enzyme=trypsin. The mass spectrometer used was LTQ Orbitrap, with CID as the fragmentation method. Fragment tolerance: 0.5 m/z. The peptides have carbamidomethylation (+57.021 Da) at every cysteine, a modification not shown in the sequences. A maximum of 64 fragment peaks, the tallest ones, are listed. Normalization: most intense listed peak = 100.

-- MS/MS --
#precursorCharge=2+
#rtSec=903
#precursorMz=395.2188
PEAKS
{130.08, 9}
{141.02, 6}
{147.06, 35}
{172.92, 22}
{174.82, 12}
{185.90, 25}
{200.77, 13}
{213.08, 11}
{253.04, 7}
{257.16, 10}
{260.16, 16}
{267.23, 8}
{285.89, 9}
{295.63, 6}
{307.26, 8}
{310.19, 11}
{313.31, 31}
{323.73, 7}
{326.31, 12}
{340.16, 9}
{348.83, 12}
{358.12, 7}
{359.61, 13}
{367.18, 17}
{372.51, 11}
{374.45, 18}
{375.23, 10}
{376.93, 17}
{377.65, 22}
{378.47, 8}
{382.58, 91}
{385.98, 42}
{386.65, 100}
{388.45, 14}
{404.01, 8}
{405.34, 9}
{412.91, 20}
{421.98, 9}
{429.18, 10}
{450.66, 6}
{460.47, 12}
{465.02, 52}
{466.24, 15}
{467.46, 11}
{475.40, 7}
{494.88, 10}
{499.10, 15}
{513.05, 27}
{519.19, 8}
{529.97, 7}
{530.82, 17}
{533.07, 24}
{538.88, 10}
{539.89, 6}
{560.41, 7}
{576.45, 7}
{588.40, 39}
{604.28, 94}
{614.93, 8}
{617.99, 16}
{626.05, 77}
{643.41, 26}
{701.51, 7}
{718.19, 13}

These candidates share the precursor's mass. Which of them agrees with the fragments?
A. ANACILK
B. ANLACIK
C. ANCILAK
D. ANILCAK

Answer: A

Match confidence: 95%
Assigned peaks:
  386.65 precursor-H2O 2+
  604.28 y5
  147.06 y1
  643.41 b6
  185.90 b2
  533.07 y4
  260.16 y2
  359.61 y6 2+
  718.19 y6
  257.16 b3
  267.23 y4 2+